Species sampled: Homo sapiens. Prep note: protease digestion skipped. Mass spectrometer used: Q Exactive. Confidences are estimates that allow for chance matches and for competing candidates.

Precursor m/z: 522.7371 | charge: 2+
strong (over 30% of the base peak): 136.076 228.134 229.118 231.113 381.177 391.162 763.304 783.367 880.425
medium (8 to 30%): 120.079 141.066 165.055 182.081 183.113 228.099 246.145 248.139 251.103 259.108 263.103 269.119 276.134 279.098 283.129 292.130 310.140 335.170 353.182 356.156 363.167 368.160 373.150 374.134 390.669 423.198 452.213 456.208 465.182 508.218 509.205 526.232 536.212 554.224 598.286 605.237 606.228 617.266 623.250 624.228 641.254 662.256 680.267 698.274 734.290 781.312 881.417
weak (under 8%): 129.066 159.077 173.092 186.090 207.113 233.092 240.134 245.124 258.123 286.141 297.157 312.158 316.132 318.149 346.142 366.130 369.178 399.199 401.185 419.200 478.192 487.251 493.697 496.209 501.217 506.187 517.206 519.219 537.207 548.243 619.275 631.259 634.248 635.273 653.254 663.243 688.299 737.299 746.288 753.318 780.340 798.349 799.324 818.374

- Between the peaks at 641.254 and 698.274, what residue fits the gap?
  The gap is 57.020, which matches glycine (G), residue mass 57.021.

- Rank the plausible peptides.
  QFDYSGTQV (99%)

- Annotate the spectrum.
  imm(Y) = 136.076; y2-NH3 = 229.118; b3 = 391.162; y2-H2O = 228.134; b4-H2O = 536.212; b6-H2O = 680.267; a3 = 363.167; b3-H2O = 373.150; b7-H2O = 781.312; b2-NH3 = 259.108; b5-NH3 = 624.228; b4 = 554.224; b3-NH3 = 374.134; b5-H2O = 623.250; b6 = 698.274; imm(F) = 120.079; a2 = 248.139; y2 = 246.145; b2 = 276.134; b5 = 641.254; a4 = 526.232; b2-H2O = 258.123; internal-DYS = 366.130; b7 = 799.324